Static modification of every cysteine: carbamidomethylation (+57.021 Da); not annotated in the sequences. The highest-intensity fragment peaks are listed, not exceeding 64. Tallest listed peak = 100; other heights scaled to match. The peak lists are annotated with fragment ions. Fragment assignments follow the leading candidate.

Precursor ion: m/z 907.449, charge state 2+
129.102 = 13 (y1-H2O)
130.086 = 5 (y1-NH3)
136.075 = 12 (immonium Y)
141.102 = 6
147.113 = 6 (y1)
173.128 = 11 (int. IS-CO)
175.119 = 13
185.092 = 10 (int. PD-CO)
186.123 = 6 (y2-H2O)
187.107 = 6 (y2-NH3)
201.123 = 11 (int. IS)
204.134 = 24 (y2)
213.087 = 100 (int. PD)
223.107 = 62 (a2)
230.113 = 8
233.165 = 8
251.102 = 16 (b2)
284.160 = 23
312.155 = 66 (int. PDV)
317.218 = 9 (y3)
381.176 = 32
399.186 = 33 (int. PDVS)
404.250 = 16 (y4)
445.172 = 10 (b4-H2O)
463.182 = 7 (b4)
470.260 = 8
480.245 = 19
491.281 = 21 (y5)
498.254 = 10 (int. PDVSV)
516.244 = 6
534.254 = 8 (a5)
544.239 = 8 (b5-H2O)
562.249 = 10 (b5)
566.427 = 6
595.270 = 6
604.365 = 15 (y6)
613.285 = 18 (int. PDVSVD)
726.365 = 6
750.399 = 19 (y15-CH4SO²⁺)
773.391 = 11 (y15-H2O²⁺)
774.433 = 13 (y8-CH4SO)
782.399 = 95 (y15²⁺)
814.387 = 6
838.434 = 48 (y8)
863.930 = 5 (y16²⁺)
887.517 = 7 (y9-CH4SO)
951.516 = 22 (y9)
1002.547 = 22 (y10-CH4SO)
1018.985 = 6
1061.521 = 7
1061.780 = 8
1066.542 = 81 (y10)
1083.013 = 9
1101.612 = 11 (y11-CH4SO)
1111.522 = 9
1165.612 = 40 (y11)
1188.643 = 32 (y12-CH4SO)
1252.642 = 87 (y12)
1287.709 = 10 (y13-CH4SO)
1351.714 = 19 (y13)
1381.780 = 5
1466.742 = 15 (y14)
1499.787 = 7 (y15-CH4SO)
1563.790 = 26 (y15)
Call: SYPDVSVDISM(ox)LSSLGK (confidence 99%)
PTMs: oxidation on M11
Formula: C78H128N18O29S
Calculated mass: 1812.8815 Da
Protein match: Bromodomain-containing protein 9 (BRD9, Q9H8M2)
Neutral mass: 1812.883 Da

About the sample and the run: This one is from Homo sapiens. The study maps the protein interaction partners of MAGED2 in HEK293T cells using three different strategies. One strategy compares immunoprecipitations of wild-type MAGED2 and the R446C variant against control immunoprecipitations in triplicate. Experimental condition: strain: HEK293T; material: cells. Proteins were cut into peptides with trypsin. Peptides were fragmented with HCD.